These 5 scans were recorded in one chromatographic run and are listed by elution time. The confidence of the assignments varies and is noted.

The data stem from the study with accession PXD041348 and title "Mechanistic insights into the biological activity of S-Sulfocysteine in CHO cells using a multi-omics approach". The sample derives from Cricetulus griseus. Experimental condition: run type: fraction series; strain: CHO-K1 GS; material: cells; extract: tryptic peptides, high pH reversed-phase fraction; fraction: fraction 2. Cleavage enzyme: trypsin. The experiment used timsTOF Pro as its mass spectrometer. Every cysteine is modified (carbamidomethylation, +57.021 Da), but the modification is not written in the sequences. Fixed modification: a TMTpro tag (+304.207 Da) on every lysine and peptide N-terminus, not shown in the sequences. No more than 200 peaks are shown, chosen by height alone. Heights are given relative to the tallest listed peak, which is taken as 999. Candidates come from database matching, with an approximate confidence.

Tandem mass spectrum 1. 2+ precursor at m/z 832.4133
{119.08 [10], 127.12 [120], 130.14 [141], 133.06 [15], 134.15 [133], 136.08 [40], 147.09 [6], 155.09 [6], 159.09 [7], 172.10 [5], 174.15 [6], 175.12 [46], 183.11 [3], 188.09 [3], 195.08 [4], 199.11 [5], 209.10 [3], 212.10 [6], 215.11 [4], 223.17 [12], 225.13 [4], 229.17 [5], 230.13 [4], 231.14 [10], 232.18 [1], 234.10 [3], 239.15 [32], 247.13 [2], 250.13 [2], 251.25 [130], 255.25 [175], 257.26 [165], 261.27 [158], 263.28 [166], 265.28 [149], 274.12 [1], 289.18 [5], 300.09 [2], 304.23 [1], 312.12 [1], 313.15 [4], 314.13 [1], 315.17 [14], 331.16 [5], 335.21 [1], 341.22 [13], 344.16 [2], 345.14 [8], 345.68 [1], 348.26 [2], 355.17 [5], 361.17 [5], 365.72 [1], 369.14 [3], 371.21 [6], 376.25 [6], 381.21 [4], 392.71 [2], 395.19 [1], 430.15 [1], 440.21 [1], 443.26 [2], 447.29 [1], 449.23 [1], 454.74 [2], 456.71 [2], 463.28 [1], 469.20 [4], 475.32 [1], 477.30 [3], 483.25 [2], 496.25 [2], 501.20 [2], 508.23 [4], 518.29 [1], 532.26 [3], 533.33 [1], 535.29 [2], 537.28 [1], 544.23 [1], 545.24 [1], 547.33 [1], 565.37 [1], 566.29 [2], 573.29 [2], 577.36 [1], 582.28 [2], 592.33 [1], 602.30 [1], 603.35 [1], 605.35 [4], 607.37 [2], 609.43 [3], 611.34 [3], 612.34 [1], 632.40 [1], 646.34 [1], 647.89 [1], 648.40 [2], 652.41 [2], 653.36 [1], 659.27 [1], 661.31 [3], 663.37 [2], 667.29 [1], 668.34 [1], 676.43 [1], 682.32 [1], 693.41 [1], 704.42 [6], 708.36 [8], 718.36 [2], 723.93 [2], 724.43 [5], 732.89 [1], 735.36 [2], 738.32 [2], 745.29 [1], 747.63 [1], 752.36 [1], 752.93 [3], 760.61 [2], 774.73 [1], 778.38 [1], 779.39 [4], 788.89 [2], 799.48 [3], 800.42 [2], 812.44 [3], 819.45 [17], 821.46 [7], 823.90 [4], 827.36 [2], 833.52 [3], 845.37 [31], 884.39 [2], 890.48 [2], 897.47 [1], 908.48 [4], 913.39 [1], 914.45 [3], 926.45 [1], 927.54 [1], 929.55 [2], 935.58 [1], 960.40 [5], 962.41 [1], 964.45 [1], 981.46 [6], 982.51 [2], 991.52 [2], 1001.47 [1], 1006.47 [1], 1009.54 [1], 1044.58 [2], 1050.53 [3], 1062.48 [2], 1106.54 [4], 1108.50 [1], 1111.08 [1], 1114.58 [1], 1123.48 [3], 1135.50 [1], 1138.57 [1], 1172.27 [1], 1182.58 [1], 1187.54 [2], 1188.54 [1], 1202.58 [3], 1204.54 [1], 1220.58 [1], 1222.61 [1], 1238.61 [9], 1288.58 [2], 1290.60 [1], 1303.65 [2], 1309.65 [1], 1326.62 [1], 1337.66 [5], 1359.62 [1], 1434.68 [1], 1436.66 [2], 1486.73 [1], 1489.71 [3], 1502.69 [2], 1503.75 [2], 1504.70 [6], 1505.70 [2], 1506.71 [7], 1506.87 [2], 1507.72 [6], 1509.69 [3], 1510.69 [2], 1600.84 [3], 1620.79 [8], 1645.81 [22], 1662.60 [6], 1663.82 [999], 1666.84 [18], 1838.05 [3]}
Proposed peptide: ATQVDYSSFADR
Posterior probability: 0.60
Competing matches: something else 0.40
Assigned peaks:
mz,ion
1663.82,precursor+
130.14,reporter
134.15,reporter
127.12,reporter
175.12,y1+
136.08,imm Y
845.37,y7+
819.45,b5+
704.42,b4+
376.25,b1+
960.40,y8+
823.90,precursor-NH3++
605.35,b3+
477.30,b2+
1489.71,b11+
827.36,y7-H2O+
982.51,b6+
348.26,a1+
1288.58,y11+
344.16,y3-NH3+
1187.54,y10+
1303.65,b9+
1138.57,b8-H2O+
1188.54,y10+ isotope
676.43,a4+
682.32,y6+
577.36,a3+

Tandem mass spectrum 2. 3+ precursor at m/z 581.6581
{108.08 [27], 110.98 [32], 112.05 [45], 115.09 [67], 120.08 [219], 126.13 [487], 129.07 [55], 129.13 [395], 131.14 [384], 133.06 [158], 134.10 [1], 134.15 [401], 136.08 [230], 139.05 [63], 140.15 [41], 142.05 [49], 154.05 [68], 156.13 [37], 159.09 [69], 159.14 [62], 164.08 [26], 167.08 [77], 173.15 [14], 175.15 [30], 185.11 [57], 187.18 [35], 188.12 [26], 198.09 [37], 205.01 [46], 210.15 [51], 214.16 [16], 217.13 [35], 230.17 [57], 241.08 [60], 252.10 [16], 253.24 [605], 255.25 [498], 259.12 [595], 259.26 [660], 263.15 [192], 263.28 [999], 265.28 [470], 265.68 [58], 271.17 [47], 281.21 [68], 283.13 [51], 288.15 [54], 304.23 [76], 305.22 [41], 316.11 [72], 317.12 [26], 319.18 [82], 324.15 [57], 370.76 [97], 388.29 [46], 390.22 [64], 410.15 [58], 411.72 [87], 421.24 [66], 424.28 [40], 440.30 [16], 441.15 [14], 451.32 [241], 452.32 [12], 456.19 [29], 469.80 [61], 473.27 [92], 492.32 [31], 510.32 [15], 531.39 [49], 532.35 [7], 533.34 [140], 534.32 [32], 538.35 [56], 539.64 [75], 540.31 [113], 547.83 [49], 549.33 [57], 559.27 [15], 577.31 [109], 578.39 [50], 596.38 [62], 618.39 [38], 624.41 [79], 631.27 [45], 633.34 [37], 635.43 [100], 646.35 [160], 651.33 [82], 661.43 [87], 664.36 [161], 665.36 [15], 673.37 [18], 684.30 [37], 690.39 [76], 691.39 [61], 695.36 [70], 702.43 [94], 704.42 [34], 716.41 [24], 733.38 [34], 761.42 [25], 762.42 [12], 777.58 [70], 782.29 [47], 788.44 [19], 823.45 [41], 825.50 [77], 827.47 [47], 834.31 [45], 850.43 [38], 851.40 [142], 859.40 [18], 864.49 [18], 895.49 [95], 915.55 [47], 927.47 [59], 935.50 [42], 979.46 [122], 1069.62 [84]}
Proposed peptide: NTGSWEEALK
Posterior probability: 0.85
Competing matches: something else 0.15
Assigned peaks:
mz,ion
126.13,reporter
134.15,reporter
129.13,reporter
131.14,reporter
451.32,y1+
664.36,b4+
646.35,b4-H2O+
979.46,b6+
540.31,y6++
635.43,y3+
159.09,imm W
549.33,a3+
850.43,b5+
492.32,a2+
665.36,b4+ isotope

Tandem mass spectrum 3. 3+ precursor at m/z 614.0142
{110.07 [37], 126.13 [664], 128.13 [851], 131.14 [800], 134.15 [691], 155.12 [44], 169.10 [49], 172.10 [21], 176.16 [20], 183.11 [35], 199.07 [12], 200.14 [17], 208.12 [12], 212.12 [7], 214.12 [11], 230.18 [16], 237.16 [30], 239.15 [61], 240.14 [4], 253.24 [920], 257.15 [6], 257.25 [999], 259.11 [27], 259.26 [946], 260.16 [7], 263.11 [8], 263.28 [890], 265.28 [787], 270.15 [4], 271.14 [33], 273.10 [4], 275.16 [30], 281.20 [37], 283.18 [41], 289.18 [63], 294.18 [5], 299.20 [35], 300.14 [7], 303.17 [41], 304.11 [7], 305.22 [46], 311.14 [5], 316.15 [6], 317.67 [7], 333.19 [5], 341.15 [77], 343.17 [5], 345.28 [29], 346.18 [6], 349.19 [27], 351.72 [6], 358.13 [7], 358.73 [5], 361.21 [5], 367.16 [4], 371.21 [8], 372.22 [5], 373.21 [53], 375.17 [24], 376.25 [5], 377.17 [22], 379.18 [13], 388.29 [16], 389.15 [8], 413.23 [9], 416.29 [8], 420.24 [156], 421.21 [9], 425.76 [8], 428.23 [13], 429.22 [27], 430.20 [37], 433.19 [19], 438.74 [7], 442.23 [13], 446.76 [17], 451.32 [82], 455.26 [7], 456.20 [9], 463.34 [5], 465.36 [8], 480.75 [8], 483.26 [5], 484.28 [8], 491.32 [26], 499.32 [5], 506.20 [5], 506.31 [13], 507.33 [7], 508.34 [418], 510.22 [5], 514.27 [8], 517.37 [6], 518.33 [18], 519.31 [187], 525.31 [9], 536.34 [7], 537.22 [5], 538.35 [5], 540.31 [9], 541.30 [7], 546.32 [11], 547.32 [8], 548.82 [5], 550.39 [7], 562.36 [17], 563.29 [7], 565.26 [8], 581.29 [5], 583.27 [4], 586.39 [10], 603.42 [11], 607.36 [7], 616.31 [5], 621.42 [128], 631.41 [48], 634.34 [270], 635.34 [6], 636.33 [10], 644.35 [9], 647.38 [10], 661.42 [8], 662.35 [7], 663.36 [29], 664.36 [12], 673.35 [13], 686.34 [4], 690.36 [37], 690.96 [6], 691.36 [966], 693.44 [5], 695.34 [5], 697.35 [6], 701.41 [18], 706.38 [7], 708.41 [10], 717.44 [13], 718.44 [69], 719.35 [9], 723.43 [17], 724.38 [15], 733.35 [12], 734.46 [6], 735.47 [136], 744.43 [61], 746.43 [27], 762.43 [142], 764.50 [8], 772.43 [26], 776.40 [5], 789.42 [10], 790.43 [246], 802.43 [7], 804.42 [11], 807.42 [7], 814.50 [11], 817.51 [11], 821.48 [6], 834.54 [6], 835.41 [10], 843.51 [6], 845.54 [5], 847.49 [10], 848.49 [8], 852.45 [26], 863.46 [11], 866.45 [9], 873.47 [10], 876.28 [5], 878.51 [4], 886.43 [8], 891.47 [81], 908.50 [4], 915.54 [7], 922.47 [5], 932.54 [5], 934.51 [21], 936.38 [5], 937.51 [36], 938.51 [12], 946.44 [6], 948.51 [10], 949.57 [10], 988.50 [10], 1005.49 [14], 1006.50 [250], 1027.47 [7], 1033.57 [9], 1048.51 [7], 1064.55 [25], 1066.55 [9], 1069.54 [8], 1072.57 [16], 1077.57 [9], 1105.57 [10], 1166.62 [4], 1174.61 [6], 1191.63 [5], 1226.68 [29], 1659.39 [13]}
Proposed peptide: DVDGVTDVNLGK
Posterior probability: 0.99
Competing matches: none close
Assigned peaks:
mz,ion
691.36,b4+
128.13,reporter
131.14,reporter
134.15,reporter
126.13,reporter
508.34,y2+
634.34,b3+
1006.50,b7+
790.43,b5+
519.31,b2+
420.24,b1+
762.43,a5+
735.47,y4+
621.42,y3+
451.32,y1+
891.47,b6+
718.44,y4-NH3+
663.36,a4+
491.32,a2+
673.35,b4-H2O+
664.36,a4+ isotope
817.51,y5-NH3+
988.50,b7-H2O+
873.47,b6-H2O+
1105.57,b8+
1077.57,a8+
635.34,b3+ isotope
834.54,y5+
316.15,internal-VTD
932.54,y6-NH3+

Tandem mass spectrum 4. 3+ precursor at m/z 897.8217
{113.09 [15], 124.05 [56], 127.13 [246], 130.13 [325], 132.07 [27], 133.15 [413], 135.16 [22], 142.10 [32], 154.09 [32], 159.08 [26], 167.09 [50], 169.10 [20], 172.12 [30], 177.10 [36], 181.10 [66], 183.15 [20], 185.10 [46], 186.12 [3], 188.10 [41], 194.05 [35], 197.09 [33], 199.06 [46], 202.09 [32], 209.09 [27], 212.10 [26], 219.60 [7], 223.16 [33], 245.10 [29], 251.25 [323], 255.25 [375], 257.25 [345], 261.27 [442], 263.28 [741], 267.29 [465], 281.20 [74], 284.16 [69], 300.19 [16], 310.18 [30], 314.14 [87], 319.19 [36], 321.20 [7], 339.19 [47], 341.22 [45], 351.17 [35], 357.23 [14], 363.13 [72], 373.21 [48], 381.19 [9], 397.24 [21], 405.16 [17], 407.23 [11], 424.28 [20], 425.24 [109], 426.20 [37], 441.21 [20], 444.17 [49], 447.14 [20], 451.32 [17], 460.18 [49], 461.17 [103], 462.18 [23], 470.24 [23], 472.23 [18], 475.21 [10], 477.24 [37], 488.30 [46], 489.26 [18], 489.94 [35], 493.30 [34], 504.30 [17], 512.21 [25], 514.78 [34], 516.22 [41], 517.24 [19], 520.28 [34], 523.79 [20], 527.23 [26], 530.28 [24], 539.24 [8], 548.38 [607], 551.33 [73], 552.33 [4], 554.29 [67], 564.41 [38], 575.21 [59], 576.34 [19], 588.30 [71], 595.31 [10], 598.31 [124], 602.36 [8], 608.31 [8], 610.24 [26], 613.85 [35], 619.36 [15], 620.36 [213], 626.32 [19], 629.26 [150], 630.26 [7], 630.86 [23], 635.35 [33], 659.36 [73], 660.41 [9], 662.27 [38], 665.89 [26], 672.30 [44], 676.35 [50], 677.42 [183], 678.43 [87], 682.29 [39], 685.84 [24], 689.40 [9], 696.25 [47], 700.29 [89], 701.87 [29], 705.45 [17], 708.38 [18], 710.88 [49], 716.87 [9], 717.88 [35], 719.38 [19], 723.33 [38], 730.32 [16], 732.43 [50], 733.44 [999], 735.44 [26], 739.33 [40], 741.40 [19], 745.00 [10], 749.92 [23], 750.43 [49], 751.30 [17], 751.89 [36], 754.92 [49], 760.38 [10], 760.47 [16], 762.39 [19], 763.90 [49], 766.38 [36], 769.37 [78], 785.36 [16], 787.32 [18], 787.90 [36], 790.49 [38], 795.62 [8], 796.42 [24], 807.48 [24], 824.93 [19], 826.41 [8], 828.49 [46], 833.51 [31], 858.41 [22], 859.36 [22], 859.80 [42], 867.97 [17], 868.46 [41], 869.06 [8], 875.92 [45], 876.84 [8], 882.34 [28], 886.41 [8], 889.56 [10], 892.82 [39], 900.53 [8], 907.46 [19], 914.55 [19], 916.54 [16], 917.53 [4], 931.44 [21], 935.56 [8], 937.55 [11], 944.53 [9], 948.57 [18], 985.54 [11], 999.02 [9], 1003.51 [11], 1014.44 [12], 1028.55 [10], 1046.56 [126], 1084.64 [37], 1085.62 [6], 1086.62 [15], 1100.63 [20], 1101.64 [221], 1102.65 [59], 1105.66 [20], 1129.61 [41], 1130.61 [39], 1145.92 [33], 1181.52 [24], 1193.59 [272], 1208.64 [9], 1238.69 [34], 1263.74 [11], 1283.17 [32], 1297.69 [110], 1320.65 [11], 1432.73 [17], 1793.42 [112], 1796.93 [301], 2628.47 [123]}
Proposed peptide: SEVLPTDM[+15.9949]PAASAPDVIEPK
Posterior probability: 0.90
Competing matches: none close
Assigned peaks:
mz,ion
733.44,b4+
548.38,y2+
133.15,reporter
130.13,reporter
1193.59,b8+
127.13,reporter
1101.64,y7+
620.36,b3+
677.42,y3+
629.26,internal-PTDM[+15.9949]PA
1046.56,b7+
1297.69,b10-CH4SO+
425.24,internal-PDVI
461.17,internal-PTDM[+15.9949]
678.43,y3+ isotope
314.14,internal-PTD
551.33,y7++
1102.65,y7+ isotope
1129.61,b8-CH4SO+
1130.61,b8-CH4SO+ isotope
790.49,y4+
1084.64,y7-NH3+
493.30,a2+
665.89,y10++
749.92,y12++
135.16,reporter
741.40,y12-NH3++
1432.73,b11+
451.32,y1+
705.45,a4+
889.56,y5+
1028.55,b7-H2O+
630.26,internal-PTDM[+15.9949]PA isotope

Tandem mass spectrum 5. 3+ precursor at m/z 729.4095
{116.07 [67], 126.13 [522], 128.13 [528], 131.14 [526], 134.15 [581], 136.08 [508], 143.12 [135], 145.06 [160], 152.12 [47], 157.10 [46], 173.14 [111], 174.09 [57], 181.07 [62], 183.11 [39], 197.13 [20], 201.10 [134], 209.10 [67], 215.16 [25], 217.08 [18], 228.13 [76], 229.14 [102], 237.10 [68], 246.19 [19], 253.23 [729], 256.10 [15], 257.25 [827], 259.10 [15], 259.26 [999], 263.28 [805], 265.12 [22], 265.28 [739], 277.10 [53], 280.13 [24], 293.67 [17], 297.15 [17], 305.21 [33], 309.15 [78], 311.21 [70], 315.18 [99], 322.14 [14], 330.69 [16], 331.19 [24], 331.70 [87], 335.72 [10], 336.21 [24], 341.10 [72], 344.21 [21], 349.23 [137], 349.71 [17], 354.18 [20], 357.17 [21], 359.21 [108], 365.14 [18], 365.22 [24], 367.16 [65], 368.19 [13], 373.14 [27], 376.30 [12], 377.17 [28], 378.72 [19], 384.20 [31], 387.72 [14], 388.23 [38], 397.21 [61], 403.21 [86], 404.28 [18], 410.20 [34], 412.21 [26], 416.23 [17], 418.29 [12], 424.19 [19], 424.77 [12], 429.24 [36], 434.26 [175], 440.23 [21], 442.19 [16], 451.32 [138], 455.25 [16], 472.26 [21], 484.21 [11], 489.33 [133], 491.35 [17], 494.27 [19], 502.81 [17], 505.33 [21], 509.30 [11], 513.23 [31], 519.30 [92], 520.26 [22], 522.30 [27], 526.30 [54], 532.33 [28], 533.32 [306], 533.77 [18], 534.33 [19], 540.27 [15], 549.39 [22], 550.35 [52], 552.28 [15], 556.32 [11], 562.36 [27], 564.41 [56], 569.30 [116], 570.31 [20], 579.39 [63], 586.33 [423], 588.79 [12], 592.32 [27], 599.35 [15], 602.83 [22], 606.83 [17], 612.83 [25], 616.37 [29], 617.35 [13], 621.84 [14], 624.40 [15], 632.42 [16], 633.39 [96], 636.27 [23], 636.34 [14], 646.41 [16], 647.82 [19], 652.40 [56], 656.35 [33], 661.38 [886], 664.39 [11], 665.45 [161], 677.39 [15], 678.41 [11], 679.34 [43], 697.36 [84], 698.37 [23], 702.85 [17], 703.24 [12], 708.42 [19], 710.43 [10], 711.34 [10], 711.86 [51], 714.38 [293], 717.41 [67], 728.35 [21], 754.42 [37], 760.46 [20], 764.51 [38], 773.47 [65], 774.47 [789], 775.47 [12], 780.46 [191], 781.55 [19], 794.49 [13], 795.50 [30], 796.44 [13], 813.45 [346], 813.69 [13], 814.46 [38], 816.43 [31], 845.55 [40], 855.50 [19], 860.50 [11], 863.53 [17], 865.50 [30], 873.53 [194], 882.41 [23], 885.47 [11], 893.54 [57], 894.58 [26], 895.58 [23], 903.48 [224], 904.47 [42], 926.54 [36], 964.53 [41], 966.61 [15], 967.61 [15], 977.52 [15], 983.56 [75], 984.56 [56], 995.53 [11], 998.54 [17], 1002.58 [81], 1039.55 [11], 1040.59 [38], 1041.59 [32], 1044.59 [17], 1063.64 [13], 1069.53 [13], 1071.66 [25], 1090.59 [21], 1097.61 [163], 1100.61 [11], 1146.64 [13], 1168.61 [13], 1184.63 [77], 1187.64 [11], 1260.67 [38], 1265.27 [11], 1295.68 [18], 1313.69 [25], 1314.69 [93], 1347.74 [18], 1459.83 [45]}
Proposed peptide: VDPTGEYENLVTIK
Posterior probability: 0.90
Competing matches: none close
Assigned peaks:
mz,ion
134.15,reporter
128.13,reporter
131.14,reporter
126.13,reporter
136.08,imm Y
903.48,b6+
665.45,y3+
451.32,y1+
519.30,b2+
717.41,b4+
564.41,y2+
764.51,y4+
616.37,b3+
404.28,b1+
885.47,b6-H2O+